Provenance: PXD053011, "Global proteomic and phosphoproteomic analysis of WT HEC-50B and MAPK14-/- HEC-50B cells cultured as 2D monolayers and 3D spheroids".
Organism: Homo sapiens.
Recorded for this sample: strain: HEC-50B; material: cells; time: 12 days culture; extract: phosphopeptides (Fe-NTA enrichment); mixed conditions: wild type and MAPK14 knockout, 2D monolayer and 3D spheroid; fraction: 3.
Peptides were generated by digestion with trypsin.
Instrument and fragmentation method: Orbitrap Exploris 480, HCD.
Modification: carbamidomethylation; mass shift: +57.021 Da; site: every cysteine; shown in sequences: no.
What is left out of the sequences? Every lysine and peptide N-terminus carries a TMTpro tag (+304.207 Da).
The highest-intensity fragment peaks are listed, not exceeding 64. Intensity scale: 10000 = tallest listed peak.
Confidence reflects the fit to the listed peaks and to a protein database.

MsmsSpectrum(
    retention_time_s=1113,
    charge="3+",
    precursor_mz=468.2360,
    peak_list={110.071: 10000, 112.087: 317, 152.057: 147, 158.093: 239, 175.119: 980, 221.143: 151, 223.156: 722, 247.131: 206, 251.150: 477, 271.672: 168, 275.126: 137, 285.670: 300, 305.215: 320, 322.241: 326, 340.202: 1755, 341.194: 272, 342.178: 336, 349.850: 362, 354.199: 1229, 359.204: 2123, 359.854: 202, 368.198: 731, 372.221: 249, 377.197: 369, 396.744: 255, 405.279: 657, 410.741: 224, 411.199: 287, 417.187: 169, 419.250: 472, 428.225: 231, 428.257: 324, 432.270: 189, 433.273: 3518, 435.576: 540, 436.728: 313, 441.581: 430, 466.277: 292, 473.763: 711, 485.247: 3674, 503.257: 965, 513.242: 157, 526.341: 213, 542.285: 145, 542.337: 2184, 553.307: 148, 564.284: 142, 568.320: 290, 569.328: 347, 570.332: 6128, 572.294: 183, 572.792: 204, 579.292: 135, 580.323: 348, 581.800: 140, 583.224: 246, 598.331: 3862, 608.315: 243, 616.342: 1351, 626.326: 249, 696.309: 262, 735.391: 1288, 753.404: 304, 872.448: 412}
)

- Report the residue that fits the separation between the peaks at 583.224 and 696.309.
  The observed gap, 113.085, agrees with the residue mass of leucine or isoleucine (L/I), 113.084.

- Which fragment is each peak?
  y1 at 175.12 | y3 at 359.20 | y5 at 583.22 | y6 at 696.31 | y7²⁺ at 417.19 | b1 at 433.27 | b2 at 570.33 | b2²⁺ at 285.67 | b3²⁺ at 354.20 | b4²⁺ at 410.74 | y1-NH3 at 158.09 | y3-H2O at 341.19 | y3-NH3 at 342.18 | y4-H3PO4 at 428.23 | y5-H3PO4 at 485.25 | y6-H3PO4 at 598.33 | y7-H3PO4 at 735.39 | y7-H3PO4²⁺ at 368.20 | y8-H3PO4 at 872.45 | y8-H3PO4²⁺ at 436.73 | b2-NH3 at 553.31 | b6-H3PO4²⁺ at 473.76 | a1 at 405.28 | a2 at 542.34 | precursor-H3PO4³⁺ at 435.58 | int HL-CO at 223.16 | int HH-CO at 247.13 | int HL at 251.15 | int HH at 275.13 | Imm-H at 110.07 | Imm-R-NH3 at 112.09 | tag ion at 305.22

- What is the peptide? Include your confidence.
  QHHLGS(+79.97)PSR
Posterior probability: 0.99
Alternatives: none in contention

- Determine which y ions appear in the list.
  y1, y3, y5, y6 and y7.